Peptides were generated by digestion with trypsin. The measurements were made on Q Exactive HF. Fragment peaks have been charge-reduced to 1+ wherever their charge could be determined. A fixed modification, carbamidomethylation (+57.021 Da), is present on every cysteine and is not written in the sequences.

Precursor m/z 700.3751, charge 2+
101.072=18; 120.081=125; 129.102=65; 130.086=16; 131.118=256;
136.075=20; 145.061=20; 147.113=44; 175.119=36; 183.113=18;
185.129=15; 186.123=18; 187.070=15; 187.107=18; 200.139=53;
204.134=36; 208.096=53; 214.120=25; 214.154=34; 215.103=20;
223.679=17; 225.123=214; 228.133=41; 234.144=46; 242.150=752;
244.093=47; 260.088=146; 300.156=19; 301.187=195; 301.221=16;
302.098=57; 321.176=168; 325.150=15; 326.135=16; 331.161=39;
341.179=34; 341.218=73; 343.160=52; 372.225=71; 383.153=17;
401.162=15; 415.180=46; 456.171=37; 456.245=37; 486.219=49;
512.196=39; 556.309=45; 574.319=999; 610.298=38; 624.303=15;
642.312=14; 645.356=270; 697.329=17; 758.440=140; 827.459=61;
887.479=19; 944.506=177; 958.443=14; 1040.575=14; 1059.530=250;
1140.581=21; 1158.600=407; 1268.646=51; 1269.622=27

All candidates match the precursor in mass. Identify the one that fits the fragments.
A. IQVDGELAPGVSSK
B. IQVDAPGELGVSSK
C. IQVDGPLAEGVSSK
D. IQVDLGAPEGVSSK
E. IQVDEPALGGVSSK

A fits best. The number of matched b and y ions is 14 for A, 9 for B, 10 for C, 9 for D and 9 for E.

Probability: 99%
Peaks accounted for: 147.113: y1 +K; 234.144: y2 +S; 321.176: y3 +S; 574.319: y6 +PGV; 645.356: y7 +A; 758.440: y8 +L; 887.479: y9 +E; 944.506: y10 +G; 1059.530: y11 +D; 1158.600: y12 +V; 242.150: b2 +IQ; 341.218: b3 +V; 456.245: b4 +D; 642.312: b6 +GE; 129.102: y1-H2O; 130.086: y1-NH3; 556.309: y6-H2O; 1140.581: y12-H2O; 1268.646: y13-H2O; 1269.622: y13-NH3; 225.123: b2-NH3; 624.303: b6-H2O; 214.154: a2; 185.129: int(LA); 187.070: int(GE); 187.107: int(VS); 200.139: int(QV-CO); 215.103: int(VD); 228.133: int(QV); 300.156: int(GEL); 302.098: int(DGE); 331.161: int(GVSS); 341.179: int(PGVS); 343.160: int(QVD); 415.180: int(DGEL); 101.072: imm. Q